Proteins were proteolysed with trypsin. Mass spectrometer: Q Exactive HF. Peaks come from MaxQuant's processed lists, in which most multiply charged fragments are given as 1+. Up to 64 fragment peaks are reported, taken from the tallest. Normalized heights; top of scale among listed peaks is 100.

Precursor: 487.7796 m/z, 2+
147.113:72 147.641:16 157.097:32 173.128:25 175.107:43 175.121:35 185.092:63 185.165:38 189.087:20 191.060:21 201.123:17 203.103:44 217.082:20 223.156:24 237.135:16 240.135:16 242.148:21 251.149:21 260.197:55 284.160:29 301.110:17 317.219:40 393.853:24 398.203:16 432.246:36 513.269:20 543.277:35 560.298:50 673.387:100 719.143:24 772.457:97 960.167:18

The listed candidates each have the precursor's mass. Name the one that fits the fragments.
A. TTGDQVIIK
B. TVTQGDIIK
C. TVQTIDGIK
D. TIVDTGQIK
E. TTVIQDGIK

Candidate E. The counts of b and y ions that match are 4 for A, 4 for B, 5 for C, 2 for D and 7 for E.

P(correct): 99%
Assigned peaks:
mz,ion
147.113,y1
173.128,internal TV-28
175.107,a2
185.092,b2-18
201.123,internal TV
203.103,b2
242.148,internal IQ
260.197,y2
284.160,b3-18
317.219,y3
432.246,y4
543.277,y5-17
673.387,y6
772.457,y7